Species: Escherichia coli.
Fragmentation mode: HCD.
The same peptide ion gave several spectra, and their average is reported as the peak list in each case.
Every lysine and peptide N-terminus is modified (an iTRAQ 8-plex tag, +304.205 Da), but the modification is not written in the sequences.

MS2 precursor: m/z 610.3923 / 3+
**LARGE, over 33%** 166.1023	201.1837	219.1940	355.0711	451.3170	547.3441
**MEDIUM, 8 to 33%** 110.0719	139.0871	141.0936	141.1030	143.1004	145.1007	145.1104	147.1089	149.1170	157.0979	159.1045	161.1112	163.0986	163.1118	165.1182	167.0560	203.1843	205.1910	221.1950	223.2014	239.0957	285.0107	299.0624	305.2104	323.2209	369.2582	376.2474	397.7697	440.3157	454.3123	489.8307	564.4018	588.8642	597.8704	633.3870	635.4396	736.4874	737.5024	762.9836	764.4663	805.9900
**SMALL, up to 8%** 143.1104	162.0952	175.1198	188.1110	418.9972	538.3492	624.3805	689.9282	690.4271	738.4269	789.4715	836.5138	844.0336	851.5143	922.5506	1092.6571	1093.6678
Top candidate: KGLADTALK
Match confidence: almost certain, 99%
Mods: only the fixed ones; Formula: C61[13C]21H145N20[15N]3O22; Calculated mass: 1828.1550 Da; Taxon: Escherichia coli; Order not shown by the fragments: none
Explained peaks: [(547.3441, "b5^2+"), (451.3170, "y1"), (369.2582, "b1^2+"), (454.3123, "b3^2+"), (633.3870, "b7^2+"), (305.2104, "cleaved tag"), (397.7697, "b2^2+"), (564.4018, "y2"), (597.8704, "b6^2+"), (736.4874, "y4"), (489.8307, "b4^2+"), (588.8642, "b6-H2O^2+"), (737.5024, "y4 13C"), (635.4396, "y3"), (624.3805, "b7-H2O^2+"), (922.5506, "y6"), (1092.6571, "y8"), (1093.6678, "y8 13C"), (690.4271, "b8^2+ 13C"), (851.5143, "y5"), (689.9282, "b8^2+")]